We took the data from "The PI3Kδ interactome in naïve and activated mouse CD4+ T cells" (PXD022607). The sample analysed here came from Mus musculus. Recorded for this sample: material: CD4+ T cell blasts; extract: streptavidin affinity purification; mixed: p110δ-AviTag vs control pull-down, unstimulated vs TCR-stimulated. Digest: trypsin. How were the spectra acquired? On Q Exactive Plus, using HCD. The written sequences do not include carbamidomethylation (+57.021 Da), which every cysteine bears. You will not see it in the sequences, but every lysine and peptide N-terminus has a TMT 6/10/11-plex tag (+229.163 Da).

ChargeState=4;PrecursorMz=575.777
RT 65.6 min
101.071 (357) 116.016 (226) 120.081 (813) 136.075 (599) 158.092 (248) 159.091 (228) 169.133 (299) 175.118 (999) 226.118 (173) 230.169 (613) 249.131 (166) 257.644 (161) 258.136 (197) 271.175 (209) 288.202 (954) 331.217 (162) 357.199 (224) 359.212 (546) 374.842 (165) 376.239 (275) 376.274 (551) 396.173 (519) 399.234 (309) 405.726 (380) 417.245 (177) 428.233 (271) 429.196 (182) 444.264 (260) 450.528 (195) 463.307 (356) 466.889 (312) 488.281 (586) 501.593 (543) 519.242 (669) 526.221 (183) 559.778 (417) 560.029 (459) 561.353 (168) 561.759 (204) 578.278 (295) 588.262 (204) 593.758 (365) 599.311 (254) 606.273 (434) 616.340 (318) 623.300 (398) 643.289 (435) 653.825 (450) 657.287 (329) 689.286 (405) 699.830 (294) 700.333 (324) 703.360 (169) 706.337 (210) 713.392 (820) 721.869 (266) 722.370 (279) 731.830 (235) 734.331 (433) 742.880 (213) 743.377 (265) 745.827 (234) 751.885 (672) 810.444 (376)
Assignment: none found
Precursor neutral mass: 2299.079 Da